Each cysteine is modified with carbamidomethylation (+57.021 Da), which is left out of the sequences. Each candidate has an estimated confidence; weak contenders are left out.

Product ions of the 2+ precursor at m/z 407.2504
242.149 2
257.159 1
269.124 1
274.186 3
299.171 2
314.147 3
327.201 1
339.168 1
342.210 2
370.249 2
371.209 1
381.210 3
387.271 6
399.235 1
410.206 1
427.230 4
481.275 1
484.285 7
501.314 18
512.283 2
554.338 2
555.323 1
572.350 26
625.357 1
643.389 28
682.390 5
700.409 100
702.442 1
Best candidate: LGAANIVR (confidence 99%)
Modifications: none | Molecular formula: C35H64N12O10 | Precursor mass error: -0.7 ppm | Cleavages seen: 6 of 7 | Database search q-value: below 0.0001 | Residues the ladder does not order: V7-R8
Ion assignments:
  700.409 y7
  643.389 y6
  572.350 y5
  501.314 y4
  484.285 y4-NH3
  387.271 y3
  427.230 b5
  274.186 y2
  314.147 int. GAAN
  370.249 y3-NH3
  242.149 b3
  299.171 int. ANI
  257.159 y2-NH3
  555.323 y5-NH3
  399.235 a5
  327.201 int. NIV
  410.206 b5-NH3

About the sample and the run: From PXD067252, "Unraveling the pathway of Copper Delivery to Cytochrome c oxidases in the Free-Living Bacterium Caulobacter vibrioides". Source species: Caulobacter vibrioides NA1000. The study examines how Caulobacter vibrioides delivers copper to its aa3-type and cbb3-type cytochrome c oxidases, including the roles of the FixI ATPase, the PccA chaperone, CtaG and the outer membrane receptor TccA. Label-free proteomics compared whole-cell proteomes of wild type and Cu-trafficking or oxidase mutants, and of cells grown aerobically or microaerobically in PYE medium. The sample: strain: NA1000; material: whole cells. Proteins were cut into peptides with trypsin. The spectra were recorded on timsTOF Pro.